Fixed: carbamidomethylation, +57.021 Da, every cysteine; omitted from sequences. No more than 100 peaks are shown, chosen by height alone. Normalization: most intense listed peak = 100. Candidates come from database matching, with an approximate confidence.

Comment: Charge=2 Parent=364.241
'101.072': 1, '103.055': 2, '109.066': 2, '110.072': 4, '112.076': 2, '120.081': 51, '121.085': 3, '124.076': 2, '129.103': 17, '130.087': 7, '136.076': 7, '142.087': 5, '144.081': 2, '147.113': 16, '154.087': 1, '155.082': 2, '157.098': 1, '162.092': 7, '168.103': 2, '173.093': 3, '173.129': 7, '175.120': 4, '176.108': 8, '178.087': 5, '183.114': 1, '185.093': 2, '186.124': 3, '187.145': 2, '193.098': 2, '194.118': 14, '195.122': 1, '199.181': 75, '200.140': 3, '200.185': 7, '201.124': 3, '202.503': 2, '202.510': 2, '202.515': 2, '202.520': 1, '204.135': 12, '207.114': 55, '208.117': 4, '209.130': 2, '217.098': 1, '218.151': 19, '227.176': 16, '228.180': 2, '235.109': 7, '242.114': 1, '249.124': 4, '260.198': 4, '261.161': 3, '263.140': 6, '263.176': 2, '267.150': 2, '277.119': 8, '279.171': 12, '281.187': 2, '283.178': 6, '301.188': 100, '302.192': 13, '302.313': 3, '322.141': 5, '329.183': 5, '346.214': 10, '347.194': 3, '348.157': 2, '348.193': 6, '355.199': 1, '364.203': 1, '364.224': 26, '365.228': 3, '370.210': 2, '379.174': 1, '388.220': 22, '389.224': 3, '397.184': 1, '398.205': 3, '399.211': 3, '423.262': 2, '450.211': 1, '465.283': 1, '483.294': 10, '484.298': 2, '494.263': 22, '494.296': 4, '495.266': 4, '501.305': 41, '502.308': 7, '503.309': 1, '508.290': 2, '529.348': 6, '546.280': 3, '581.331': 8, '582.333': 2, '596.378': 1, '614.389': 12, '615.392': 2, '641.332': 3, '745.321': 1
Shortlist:
#1 LILSPGK	fairly high, 85%
#2 LLLSPGK	very low, 15%
Modifications: none | Calculated mass: 726.4640 Da | Measured neutral mass: 726.467 Da | Order not fixed by the main ion series: none
Fragment matches, taking the likeliest candidate: y1 (147.113), y2 (204.135), y3 (301.188), y4 (388.220), y5 (501.305), y6 (614.389), b2 (227.176), y1-H2O (129.103), y1-NH3 (130.087), y2-H2O (186.124), y3-H2O (283.178), y4-H2O (370.210), y5-H2O (483.294), y6-H2O (596.378), a2 (199.181), int(PG) (155.082), int(SP-CO) (157.098), int(LS-CO) (173.129), int(LS-H2O) (183.114), int(SP) (185.093), int(LS) (201.124), int(SPG) (242.114), int(LSPG) (355.199), a2 M+1 (200.185), b2 M+1 (228.180), y3 M+1 (302.192), y4 M+1 (389.224), y5-H2O M+1 (484.298), y5 M+1 (502.308), y5 M+2 (503.309), y6 M+1 (615.392)

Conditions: The sample was obtained from Bos taurus. The sample: material: in vitro matured oocytes (pool of 200). Proteolysis: trypsin. Data were collected on Q Exactive.